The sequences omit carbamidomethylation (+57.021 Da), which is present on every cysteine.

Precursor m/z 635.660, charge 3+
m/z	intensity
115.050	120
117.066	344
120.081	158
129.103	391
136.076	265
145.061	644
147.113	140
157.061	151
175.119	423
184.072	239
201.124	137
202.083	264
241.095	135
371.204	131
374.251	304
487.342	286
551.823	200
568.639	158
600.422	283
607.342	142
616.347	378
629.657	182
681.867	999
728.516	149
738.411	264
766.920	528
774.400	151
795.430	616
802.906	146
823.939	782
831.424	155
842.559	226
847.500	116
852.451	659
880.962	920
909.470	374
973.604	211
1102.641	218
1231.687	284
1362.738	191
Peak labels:
ion	m/z
GG internal	115.050
a2	117.066
b2	145.061
y1	175.119
b3-H2O	184.072
b3	202.083
b4-H2O	241.095
y3	374.251
y9^2	551.823
y16^3	568.639
y5	600.422
y10-H2O^2	607.342
y10^2	616.347
parent-H2O^3	629.657
y11^2	681.867
y6	728.516
y12^2	738.411
y13^2	766.920
y14^2	795.430
y15^2	823.939
y7	842.559
y16^2	852.451
y17^2	880.962
y18^2	909.470
y8	973.604
y9	1102.641
y10	1231.687
y11	1362.738
Best hit: SGGGGGGLMEEMNKLLAKR - secure, 99%
PTMs: none
Molecular formula: C78H137N25O26S2
Calculated mass: 1903.9608 Da
Explained intensity: 82%
Bond coverage: 16 of 18
Protein match: Ena/VASP-like protein (EVL, Q9UI08)
Taxon: Homo sapiens
Observed mass: 1903.958 Da
Order taken from the database: A17-K18

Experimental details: The sample was sourced from Homo sapiens. Ion dissociation was performed by HCD.